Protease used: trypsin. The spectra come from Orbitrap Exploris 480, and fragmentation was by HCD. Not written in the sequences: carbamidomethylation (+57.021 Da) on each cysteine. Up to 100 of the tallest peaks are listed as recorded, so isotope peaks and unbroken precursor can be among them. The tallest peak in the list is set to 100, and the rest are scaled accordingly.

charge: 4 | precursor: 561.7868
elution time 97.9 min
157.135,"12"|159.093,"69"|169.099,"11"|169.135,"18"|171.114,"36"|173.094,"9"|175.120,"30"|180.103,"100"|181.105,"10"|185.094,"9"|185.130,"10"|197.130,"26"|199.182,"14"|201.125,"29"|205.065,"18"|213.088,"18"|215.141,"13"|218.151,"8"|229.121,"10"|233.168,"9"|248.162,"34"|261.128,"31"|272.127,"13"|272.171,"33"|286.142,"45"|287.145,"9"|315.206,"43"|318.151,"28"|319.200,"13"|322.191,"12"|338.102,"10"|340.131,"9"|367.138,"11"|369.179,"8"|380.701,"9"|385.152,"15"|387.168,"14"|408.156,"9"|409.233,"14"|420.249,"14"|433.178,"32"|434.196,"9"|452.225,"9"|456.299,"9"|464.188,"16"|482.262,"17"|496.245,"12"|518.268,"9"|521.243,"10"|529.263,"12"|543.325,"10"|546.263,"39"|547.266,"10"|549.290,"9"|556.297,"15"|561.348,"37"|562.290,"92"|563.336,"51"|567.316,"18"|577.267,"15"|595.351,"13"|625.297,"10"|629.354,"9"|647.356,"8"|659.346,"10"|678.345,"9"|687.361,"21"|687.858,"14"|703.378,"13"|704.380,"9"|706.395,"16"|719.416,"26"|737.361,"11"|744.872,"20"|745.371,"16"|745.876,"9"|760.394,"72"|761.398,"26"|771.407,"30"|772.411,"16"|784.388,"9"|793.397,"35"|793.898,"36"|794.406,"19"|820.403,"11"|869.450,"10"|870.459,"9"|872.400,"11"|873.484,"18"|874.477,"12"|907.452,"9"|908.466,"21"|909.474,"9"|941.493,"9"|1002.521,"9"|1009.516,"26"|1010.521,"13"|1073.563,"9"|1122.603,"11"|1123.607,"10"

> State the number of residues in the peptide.
21 residues in total.

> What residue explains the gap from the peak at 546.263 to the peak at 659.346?
The gap comes to 113.083. The residue that fits is leucine or isoleucine (L/I), residue mass 113.084.

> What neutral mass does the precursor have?
M = (m/z − 1.00728) × 4 = 2243.118 Da.

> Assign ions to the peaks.
b2-64: 197.130
y2: 248.162
b2: 261.128
int GLD: 286.142
int GLD isotope: 287.145
b3: 318.151
y3: 319.200
int DGGH: 367.138
y4: 420.249
int M(+15.99)GLD: 433.178
int PDGGH: 464.188
b5-64: 482.262
a5: 518.268
y15^3+: 529.263
b5: 546.263
b5 isotope: 547.266
y5: 567.316
b6-64: 595.351
b6: 659.346
y13-18^2+: 678.345
y13^2+: 687.361
y13^2+ isotope: 687.858
b14^2+: 737.361
y14^2+: 744.872
y14^2+ isotope: 745.371
y14^2+ 2nd isotope: 745.876
y7: 771.407
y7 isotope: 772.411
y15-18^2+: 784.388
y15^2+: 793.397
y15^2+ isotope: 793.898
y15^2+ 2nd isotope: 794.406
y17^2+: 907.452
y8: 908.466
y8 isotope: 909.474
y9: 1009.516
y9 isotope: 1010.521
y10: 1122.603
y10 isotope: 1123.607

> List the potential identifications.
IM(+15.99)GLDLPDGGHLTHGFFTATK, probability 99%

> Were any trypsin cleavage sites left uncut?
There are none.

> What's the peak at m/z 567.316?
The peak at m/z 567.316 is the ion y5, which here means the last 5 residues (FTATK), charge 1+.

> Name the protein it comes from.
Serine hydroxymethyltransferase (692975, Q2F5L3), residues 122 to 142.

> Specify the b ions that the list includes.
b2, b3, b5, b6 and b14.